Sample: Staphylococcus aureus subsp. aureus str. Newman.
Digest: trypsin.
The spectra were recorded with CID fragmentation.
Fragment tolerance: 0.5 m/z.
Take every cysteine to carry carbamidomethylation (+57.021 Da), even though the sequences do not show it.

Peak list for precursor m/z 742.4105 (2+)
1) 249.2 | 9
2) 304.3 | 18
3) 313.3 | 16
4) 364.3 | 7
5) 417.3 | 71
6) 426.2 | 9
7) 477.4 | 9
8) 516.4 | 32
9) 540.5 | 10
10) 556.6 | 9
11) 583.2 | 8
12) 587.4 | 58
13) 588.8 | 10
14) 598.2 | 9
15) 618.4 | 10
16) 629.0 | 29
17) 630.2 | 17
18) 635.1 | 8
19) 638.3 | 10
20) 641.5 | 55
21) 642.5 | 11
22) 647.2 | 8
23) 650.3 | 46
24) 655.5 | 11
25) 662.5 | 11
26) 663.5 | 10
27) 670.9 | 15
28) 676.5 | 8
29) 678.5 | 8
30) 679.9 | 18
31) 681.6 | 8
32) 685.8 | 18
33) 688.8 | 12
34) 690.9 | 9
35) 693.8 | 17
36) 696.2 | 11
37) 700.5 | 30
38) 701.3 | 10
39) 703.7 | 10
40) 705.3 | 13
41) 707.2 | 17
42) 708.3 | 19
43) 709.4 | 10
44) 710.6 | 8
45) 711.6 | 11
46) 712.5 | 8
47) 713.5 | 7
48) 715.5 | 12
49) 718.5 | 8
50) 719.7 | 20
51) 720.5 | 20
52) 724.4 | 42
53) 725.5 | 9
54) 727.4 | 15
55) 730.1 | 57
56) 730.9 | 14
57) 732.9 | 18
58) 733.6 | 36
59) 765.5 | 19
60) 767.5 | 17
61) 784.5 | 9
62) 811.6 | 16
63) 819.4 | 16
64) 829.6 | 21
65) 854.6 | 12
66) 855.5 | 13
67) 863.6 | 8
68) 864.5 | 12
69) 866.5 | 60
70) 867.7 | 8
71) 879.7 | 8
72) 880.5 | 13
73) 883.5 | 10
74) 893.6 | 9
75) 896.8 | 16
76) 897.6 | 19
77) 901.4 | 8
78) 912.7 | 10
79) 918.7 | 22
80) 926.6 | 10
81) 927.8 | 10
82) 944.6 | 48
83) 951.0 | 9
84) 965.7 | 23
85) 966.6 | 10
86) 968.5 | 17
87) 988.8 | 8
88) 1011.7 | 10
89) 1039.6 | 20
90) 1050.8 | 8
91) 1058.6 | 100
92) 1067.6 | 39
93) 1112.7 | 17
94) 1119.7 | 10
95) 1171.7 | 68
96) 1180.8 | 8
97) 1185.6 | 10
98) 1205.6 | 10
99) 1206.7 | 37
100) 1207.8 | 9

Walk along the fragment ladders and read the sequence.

Precursor m/z 742.4105 at 2+ works out to 1482.806 Da neutral mass.

y-ion ladder, read starting at the C-terminus, from H2O plus a proton (19.018):
y2 304.3: +285.3 = maybe E + R, or V + W; order not shown
y3 417.3: +113.0 = L/I
y4 516.4: +99.1 = V
y5 587.4: +71.0 = A
y6 700.5: +113.1 = L/I
y7 829.6: +129.1 = E
y8 944.6: +115.0 = D
y9 1058.6: +114.0 = N
y10 1171.7: +113.1 = L/I
Going from the last y ion to the whole peptide (MH+): 312.1 = tentatively R + R

Starting from a proton (1.007), the b series reads from the N-terminus:
b 313.3: +312.3 = tentatively R + R
b 426.2: +112.9 = L/I
b 540.5: +114.3 = N
b 655.5: +115.0 = D
b 784.5: +129.0 = E
b 897.6: +113.1 = L/I
b 968.5: +70.9 = A
b 1067.6: +99.1 = V
b 1180.8: +113.2 = L/I
(MH+ - H2O) less the final b ion: 285.0 = maybe E + R, or V + W; order not shown

The steps fix [312.3]LNDELAVL[285.3], where a mass stands for residues that they leave open. L = Leu or Ile.

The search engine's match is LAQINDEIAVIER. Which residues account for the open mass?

312.3: LAQ, 312.180 by calculation
285.3: ER, 285.144 by calculation
Calculated mass 1482.804 Da; observed 1482.806 Da.

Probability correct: 0.99
Fragment assignments: 304.3: y2, 417.3: y3, 516.4: y4, 587.4: y5, 700.5: y6, 829.6: y7, 944.6: y8, 1058.6: y9, 1171.7: y10, 650.3: y11^2, 313.3: b3, 426.2: b4, 540.5: b5, 655.5: b6, 784.5: b7, 897.6: b8, 968.5: b9, 1067.6: b10, 1180.8: b11, 926.6: y8-H2O, 638.3: b6-NH3, 879.7: b8-H2O, 880.5: b8-NH3, 733.6: parent-H2O^2, 701.3: y6 iso1